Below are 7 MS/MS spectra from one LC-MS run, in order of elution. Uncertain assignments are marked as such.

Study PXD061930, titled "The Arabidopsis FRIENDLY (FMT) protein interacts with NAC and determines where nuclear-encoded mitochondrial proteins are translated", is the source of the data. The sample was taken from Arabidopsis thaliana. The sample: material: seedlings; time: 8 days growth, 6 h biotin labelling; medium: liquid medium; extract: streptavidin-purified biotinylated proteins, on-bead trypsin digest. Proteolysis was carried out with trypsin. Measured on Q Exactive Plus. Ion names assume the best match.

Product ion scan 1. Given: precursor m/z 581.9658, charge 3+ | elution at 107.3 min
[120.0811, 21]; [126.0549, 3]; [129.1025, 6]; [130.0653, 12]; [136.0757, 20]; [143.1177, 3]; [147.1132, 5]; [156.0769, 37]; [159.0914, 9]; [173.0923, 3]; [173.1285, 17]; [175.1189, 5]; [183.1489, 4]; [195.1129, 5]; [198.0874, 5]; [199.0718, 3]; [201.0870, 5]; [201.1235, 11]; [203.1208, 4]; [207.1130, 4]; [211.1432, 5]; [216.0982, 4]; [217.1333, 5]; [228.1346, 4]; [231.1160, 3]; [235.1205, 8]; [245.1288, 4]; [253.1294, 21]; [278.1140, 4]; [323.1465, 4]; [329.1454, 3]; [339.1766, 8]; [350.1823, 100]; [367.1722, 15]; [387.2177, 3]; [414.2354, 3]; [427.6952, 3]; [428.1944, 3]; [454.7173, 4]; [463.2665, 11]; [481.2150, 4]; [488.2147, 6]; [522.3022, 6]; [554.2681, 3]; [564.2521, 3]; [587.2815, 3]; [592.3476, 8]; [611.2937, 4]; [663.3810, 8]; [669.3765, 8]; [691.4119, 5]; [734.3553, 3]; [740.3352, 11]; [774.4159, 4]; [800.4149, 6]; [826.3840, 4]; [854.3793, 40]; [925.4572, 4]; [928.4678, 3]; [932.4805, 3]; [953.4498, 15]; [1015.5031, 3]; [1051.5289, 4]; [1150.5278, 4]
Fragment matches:
  156.0769 y1
  253.1294 y2
  350.1823 y3
  463.2665 y4
  663.3810 y6
  367.1722 b4
  611.2937 b6
  740.3352 b7
  854.3793 b8
  427.6952 b8++
  953.4498 b9
  235.1205 y2-H2O
  774.4159 y7-NH3
  387.2177 y7-H2O++
  1150.5278 b11-H2O
  339.1766 a4
  826.3840 a8
  925.4572 a9
  173.1285 internal SL-CO
  183.1489 internal LP-CO
  195.1129 internal PP
  198.0874 internal QS-H2O
  201.1235 internal SL
  211.1432 internal LP
  216.0982 internal QS
  217.1333 internal PF-CO
  228.1346 internal VQ
  245.1288 internal PF
  488.2147 internal PFEN
  587.2815 internal PFENV
  120.0811 Imm-F
Peptide candidates:
1. ASAHPFENVQSLLPPH, 0.99
Chemical formula: C79H118N22O23 | Share of listed intensity explained: 70%

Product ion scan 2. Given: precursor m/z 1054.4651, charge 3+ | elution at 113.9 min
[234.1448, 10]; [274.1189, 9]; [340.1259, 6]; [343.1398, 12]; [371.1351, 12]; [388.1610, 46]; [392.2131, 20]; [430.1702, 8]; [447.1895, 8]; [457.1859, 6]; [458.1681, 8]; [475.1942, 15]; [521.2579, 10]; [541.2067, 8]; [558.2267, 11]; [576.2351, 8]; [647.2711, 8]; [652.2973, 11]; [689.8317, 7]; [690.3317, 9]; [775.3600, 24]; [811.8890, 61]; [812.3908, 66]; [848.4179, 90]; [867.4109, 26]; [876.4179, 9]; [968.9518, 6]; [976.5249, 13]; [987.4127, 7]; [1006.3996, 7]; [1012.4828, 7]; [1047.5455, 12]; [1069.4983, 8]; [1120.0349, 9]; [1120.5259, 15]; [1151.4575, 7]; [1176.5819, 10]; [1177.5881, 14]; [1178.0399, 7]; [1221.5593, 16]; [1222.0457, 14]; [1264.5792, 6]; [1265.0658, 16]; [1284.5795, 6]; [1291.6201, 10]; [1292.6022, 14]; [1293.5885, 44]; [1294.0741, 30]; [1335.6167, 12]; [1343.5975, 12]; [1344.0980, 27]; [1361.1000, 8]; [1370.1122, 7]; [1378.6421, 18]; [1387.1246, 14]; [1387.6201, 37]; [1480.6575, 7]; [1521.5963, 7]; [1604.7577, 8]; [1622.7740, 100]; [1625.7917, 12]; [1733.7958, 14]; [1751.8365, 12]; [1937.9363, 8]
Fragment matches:
  234.1448 y2
  392.2131 y4
  521.2579 y5
  652.2973 y6
  848.4179 y8
  976.5249 y9
  1047.5455 y10
  1176.5819 y11
  1291.6201 y12
  1378.6421 y13
  689.8317 y13++
  1622.7740 y15
  811.8890 y15++
  968.9518 y17++
  1012.4828 y18++
  1120.5259 y20++
  1178.0399 y21++
  1221.5593 y22++
  1265.0658 y23++
  1293.5885 y24++
  1344.0980 y25++
  1387.6201 y26++
  1480.6575 y27++
  388.1610 b3
  475.1942 b4
  576.2351 b5
  1604.7577 y15-H2O
  1733.7958 y16-NH3
  867.4109 y16-NH3++
  1284.5795 y24-H2O++
  371.1351 b3-NH3
  457.1859 b4-H2O
  458.1681 b4-NH3
  558.2267 b5-H2O
  1521.5963 b14-H2O
  274.1189 internal WS
  447.1895 internal PFSD
  647.2711 internal PFSDEA
  690.3317 y13++ 13C
  812.3908 y15++ 13C
  1177.5881 y11 13C
Peptide candidates:
1. SNWSTGSSDTN[Deamidated]SWQPFSDEAKPVMESASK, 0.55
2. SNWSTGSSDTNSWQPFSDEAKPVMESASK selected as M+1, 0.30
3. SNWSTGSSDTNSWQ[Deamidated]PFSDEAKPVMESASK, 0.05
The 1 Da shift has two readings: isotope or deamidation.

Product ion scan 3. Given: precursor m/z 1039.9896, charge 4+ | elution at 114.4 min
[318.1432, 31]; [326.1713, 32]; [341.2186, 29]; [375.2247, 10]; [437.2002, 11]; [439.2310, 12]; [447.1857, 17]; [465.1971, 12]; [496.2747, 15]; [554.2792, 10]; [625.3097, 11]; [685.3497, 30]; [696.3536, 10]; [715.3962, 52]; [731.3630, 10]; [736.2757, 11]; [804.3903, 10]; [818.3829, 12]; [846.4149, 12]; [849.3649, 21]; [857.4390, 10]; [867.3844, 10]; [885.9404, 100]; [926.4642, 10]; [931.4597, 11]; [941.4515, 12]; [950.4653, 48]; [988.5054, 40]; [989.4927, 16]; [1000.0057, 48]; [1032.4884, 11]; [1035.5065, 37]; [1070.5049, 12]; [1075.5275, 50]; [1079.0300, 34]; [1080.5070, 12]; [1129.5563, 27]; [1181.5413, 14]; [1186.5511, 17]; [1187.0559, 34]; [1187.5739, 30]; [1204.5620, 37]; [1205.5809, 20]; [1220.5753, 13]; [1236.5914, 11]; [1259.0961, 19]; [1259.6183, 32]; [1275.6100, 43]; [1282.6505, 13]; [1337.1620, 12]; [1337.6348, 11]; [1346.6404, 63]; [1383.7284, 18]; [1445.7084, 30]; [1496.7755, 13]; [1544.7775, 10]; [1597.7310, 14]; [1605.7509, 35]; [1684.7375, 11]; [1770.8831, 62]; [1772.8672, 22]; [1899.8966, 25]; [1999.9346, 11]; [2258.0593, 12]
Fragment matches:
  375.2247 y3
  715.3962 y6
  931.4597 y8
  988.5054 y9
  1075.5275 y10
  1204.5620 y11
  1275.6100 y12
  1346.6404 y13
  1445.7084 y14
  1544.7775 y15
  1770.8831 y17
  885.9404 y17++
  1899.8966 y18
  950.4653 y18++
  1000.0057 y19++
  1035.5065 y20++
  1079.0300 y21++
  2258.0593 y22
  1129.5563 y22++
  1187.0559 y23++
  1236.5914 y24++
  465.1971 b4
  867.3844 b8
  1597.7310 b15
  1684.7375 b16
  1999.9346 b19
  1186.5511 y11-H2O
  941.4515 y18-H2O++
  1070.5049 y21-NH3++
  318.1432 b3-H2O
  447.1857 b4-H2O
  736.2757 b7-H2O
  849.3649 b8-H2O
  437.2002 a4
  326.1713 internal VEP
  341.2186 internal VVAA
  496.2747 internal PEVVA
Peptide candidates:
1. FTSESDSIADSSKLESVDTSAVEPEVVAAESGSEPKDVEK selected as M+1, 0.99
Chemical formula: C174H279N43O74 | Share of listed intensity explained: 71%

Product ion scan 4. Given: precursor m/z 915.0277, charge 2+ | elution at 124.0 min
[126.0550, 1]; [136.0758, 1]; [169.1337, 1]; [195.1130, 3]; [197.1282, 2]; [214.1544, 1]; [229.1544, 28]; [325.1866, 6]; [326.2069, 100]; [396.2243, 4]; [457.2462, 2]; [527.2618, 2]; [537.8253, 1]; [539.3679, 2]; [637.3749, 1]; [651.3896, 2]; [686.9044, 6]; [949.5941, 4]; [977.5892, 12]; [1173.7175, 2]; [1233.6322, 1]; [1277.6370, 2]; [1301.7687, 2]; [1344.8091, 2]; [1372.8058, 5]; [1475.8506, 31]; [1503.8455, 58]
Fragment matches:
  229.1544 y2
  326.2069 y3
  457.2462 y4
  539.3679 b5
  977.5892 b10
  537.8253 b11++
  1173.7175 b12
  1301.7687 b13
  651.3896 b13++
  1372.8058 b14
  686.9044 b14++
  1503.8455 b15
  949.5941 a10
  1344.8091 a14
  1475.8506 a15
  169.1337 internal VP-CO
  195.1130 internal PP
  197.1282 internal VP
  325.1866 internal PVQ
  396.2243 internal PVQA
  527.2618 internal PVQAM
Peptide candidates:
1. GLLVRPQGGVPVQAMPPL, 0.90
Chemical formula: C83H141N23O21S | Share of listed intensity explained: 97%

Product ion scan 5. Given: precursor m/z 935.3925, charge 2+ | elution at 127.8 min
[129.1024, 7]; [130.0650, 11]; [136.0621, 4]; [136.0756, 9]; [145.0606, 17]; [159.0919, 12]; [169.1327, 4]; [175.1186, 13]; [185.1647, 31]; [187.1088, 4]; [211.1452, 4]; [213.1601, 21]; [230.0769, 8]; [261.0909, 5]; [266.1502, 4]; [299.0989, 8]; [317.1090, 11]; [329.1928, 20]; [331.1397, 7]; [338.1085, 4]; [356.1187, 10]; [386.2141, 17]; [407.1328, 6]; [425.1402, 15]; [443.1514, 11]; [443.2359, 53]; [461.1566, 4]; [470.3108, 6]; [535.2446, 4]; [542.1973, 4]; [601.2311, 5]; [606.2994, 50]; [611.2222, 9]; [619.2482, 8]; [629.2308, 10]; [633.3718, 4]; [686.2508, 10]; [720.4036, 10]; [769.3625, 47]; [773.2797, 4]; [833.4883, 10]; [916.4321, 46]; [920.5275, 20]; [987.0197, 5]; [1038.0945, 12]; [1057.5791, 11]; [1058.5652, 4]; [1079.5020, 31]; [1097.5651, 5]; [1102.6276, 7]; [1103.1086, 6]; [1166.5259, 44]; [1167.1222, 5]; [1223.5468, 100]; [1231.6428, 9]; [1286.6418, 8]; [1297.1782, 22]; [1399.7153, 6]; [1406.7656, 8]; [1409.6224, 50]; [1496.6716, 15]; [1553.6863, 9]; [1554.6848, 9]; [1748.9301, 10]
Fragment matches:
  175.1186 y1
  329.1928 y3
  386.2141 y4
  443.2359 y5
  606.2994 y6
  769.3625 y7
  916.4321 y8
  1079.5020 y9
  1166.5259 y10
  1223.5468 y11
  1409.6224 y12
  1496.6716 y13
  1553.6863 y14
  145.0606 b2
  317.1090 b4
  299.0989 b4-H2O
  356.1187 b5-H2O
  443.1514 b6-H2O
  629.2308 b7-H2O
  686.2508 b8-H2O
  773.2797 b9-H2O
  230.0769 internal GN[Deamidated]G
  331.1397 internal GSW
  136.0756 Imm-Y
  159.0919 Imm-W
  1554.6848 y14 13C
Peptide candidates:
1. SGN[Deamidated]GGSWGSYFYYGGPGR, 0.98
Chemical formula: C85H108N22O27 | Share of listed intensity explained: 66%

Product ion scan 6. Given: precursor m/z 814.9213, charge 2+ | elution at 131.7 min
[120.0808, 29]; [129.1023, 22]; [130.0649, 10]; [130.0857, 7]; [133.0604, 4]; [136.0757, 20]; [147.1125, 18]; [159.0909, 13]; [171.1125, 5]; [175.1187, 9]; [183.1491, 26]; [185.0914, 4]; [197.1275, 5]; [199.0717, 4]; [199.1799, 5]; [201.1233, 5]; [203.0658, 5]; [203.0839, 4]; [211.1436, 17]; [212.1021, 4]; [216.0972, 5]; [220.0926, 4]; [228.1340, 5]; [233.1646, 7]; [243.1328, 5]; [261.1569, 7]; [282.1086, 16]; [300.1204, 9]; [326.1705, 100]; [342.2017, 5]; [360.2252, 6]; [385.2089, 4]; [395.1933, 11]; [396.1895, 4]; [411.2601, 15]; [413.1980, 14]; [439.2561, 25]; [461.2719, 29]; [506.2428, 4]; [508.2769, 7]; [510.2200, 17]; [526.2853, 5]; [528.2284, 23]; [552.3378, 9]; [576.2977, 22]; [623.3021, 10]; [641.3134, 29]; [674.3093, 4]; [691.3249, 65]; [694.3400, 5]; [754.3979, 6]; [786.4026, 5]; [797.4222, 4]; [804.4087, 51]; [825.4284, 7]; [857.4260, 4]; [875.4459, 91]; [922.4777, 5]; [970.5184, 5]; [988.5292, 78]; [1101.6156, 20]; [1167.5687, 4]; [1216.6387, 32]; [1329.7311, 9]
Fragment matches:
  147.1125 y1
  360.2252 y4
  461.2719 y5
  576.2977 y6
  691.3249 y7
  804.4087 y8
  875.4459 y9
  988.5292 y10
  1101.6156 y11
  1216.6387 y12
  1329.7311 y13
  203.0658 b2
  300.1204 b3
  413.1980 b4
  528.2284 b5
  641.3134 b6
  754.3979 b7
  825.4284 b8
  129.1023 y1-H2O
  130.0857 y1-NH3
  786.4026 y8-H2O
  970.5184 y10-H2O
  282.1086 b3-H2O
  395.1933 b4-H2O
  510.2200 b5-H2O
  623.3021 b6-H2O
  385.2089 a4
  183.1491 internal PL-CO
  185.0914 internal SP
  211.1436 internal PL
  216.0972 internal TGG
  326.1705 internal PLD
  342.2017 internal LDI
  439.2561 internal PLDI
  552.3378 internal PLDII
Peptide candidates:
1. DSPLDIIAIN[Deamidated]DTGGVK, 0.99
Chemical formula: C70H117N17O27 | Share of listed intensity explained: 80%

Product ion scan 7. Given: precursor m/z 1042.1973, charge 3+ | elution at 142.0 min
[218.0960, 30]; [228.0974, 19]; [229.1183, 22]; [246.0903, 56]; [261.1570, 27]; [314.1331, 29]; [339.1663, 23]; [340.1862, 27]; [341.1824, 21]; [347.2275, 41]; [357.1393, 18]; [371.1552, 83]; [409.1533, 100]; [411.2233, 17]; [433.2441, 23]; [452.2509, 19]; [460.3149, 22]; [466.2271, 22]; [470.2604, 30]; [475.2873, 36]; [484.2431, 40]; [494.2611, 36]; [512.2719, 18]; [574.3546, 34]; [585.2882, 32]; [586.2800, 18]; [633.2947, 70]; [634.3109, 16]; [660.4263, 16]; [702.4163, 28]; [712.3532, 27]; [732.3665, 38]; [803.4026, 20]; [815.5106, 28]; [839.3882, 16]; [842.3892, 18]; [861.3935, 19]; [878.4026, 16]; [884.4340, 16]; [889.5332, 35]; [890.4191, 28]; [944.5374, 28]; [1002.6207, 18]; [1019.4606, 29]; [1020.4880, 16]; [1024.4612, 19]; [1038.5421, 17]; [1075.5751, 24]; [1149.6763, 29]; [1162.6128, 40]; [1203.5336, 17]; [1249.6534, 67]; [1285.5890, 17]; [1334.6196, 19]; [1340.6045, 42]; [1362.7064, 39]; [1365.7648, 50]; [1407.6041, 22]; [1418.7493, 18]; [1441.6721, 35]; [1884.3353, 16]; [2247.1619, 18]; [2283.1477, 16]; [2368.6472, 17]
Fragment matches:
  347.2275 y3
  475.2873 y4
  574.3546 y5
  702.4163 y6
  944.5374 y8
  1075.5751 y9
  1162.6128 y10
  1249.6534 y11
  246.0903 b2
  409.1533 b3
  878.4026 b8
  218.0960 a2
  470.2604 internal ELQV
  484.2431 internal PDLSA
Peptide candidates:
1. NMYPASTIPDLSAIDTALSSMELQVQSIK selected as M+1, 0.90
Chemical formula: C135H223N33O47S2 | Share of listed intensity explained: 31%